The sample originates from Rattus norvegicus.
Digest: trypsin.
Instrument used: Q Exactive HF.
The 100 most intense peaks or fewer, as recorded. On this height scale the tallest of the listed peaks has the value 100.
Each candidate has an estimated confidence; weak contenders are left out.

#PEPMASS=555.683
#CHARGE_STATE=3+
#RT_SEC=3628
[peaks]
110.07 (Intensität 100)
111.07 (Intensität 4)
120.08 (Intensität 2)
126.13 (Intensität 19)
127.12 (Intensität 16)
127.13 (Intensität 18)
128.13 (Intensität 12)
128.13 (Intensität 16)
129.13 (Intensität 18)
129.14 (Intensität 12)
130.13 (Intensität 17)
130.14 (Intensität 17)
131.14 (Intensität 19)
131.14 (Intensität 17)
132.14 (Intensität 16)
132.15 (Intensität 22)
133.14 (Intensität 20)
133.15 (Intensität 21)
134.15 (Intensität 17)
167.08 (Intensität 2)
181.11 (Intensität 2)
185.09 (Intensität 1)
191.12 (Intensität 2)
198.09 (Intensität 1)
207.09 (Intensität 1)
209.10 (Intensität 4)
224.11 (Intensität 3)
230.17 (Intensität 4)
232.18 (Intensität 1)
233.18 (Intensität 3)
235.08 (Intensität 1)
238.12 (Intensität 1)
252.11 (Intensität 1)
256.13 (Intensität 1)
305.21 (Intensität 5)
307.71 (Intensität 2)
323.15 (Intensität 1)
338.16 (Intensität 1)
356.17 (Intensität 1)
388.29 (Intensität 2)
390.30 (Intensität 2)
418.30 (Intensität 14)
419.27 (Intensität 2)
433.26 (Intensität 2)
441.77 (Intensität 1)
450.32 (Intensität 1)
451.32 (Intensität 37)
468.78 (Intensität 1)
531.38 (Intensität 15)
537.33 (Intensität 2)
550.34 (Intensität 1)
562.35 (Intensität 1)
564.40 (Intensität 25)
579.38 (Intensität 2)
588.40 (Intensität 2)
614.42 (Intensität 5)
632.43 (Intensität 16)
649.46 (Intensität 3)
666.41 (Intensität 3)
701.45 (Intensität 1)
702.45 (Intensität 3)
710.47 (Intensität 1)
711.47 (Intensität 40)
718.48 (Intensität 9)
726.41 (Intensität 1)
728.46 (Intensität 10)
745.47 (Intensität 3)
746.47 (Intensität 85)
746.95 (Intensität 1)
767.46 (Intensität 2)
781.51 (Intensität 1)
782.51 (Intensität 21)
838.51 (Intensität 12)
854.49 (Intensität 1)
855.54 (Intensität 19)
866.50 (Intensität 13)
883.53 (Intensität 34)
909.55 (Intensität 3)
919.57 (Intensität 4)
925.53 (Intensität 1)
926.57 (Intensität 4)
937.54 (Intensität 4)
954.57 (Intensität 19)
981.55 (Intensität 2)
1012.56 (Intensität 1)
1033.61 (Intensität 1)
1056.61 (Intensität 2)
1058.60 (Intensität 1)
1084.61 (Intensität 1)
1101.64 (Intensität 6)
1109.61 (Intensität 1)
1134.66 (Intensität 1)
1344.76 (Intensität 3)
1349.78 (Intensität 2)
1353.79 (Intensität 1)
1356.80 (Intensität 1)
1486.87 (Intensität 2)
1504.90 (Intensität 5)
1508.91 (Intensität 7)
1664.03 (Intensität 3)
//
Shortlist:
1. [+304.2071]-LLTNHAFIK[+304.2071] (0.99)
Molecular formula: C66[13C]14H131N15[15N]4O18
Explained intensity: 89%
Bond coverage: 8 of 8
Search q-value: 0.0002
Species: Rattus norvegicus
Observed mass: 1664.027 Da
Order taken from the database: none
Identified fragments:
ion	m/z
y1+	451.32
y2+	564.40
y3+	711.47
y4+	782.51
y5+	919.57
y6+	1033.61
y7+	1134.66
b1+	418.30
b2+	531.38
b3+	632.43
b4+	746.47
b5+	883.53
b6+	954.57
b7+	1101.64
b3-H2O+	614.42
b4-H2O+	728.46
b5-NH3+	866.50
b5-H2O++	433.26
b6-NH3+	937.54
b6-H2O++	468.78
b7-NH3+	1084.61
a1+	390.30
a4+	718.48
a5+	855.54
a6+	926.57
int(HA-CO)	181.11
int(HA)	209.10
int(NH-CO)	224.11
int(NH)	252.11
int(NHA)	323.15
int(HAF)	356.17
imm H	110.07
imm F	120.08
whole tag	305.21
reporter	126.13
reporter	127.12
reporter	127.13
reporter	128.13
reporter	128.13
reporter	129.13
reporter	129.14
reporter	130.13
reporter	130.14
reporter	131.14
reporter	131.14
reporter	132.14
reporter	132.15
reporter	133.14
reporter	133.15
reporter	134.15
imm H isotope	111.07